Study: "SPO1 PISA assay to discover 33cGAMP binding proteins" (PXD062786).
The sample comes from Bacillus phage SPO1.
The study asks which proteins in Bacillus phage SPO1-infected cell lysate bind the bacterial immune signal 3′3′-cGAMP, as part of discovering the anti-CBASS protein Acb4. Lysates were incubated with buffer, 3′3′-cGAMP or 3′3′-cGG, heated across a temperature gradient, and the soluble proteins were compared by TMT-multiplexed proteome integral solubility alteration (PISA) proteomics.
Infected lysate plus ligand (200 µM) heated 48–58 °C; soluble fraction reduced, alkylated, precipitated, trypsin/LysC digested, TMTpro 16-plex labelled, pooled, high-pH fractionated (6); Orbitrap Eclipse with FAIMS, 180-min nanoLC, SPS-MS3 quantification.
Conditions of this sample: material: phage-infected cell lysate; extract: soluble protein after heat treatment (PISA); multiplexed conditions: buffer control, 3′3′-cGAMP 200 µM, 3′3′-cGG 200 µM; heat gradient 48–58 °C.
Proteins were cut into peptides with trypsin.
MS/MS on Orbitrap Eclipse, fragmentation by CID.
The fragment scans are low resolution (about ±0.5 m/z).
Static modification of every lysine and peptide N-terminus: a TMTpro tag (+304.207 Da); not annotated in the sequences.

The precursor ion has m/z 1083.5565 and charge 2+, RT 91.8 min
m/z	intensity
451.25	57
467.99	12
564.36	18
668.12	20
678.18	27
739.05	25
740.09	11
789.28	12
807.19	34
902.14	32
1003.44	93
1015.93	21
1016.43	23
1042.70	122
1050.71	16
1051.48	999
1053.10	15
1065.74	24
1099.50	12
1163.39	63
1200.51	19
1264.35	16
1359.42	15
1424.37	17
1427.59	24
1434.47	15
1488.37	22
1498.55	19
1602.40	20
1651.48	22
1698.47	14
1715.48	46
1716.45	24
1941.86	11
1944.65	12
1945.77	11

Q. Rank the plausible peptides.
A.
1) M[Dioxidation]AEAYNM[Oxidation]PVENIK (confidence 90%)

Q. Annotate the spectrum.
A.
y1+ 451.25
b1+ 467.99
b3+ 668.12
y3+ 678.18
b4+ 739.05
b4+ isotope 740.09
y4+ 807.19
b5+ 902.14
y6+ 1003.44
b6+ 1016.43
b7+ 1163.39
b9+ 1359.42
y9+ 1427.59
b10+ 1488.37
b11+ 1602.40
b12+ 1715.48
b12+ isotope 1716.45